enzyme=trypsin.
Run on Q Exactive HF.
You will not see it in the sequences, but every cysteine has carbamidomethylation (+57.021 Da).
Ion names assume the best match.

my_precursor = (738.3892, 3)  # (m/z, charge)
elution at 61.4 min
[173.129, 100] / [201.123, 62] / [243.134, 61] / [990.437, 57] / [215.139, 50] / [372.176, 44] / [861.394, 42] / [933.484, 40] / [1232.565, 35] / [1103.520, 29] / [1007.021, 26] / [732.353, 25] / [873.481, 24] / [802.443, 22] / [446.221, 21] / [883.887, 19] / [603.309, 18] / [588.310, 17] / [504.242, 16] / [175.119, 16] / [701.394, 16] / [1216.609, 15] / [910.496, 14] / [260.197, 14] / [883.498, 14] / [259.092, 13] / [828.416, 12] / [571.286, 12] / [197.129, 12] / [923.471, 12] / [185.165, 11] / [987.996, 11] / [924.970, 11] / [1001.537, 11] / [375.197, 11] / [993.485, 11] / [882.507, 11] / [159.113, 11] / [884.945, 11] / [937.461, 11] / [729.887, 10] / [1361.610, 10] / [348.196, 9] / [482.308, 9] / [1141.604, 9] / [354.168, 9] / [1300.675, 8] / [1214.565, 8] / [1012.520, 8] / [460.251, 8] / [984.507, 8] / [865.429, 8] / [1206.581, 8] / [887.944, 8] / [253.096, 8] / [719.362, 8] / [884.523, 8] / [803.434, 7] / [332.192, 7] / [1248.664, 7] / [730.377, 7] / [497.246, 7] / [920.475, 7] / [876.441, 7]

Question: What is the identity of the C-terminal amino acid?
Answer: K, that is, lysine.

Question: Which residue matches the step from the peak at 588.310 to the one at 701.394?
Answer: Taking the difference yields 113.084, in agreement with leucine or isoleucine (L/I), residue mass 113.084.

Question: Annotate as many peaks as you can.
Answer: 173.13: a2; 201.12: b2; 332.19: y3; 460.25: y4; 588.31: y5; 701.39: y6; 719.36: y13²⁺; 802.44: y7; 828.42: y15²⁺; 873.48: y8; 876.44: y16-NH3²⁺; 924.97: y17-NH3²⁺; 933.48: y17²⁺; 984.51: y9-NH3; 1001.54: y9; 1007.02: y18²⁺

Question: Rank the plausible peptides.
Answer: TVFPLFAHNNAQATLQQNAK
Probability correct: 0.99
Probable second peptide in the scan: IEELEEEVEAER/2 at m/z 737.85, with 175.12: y1; 243.13: b2; 372.18: b3; 375.20: y3; 504.24: y4; 603.31: y5; 732.35: y6; 861.39: y7; 990.44: y8; 1103.52: y9; 1232.57: y10; 1361.61: y11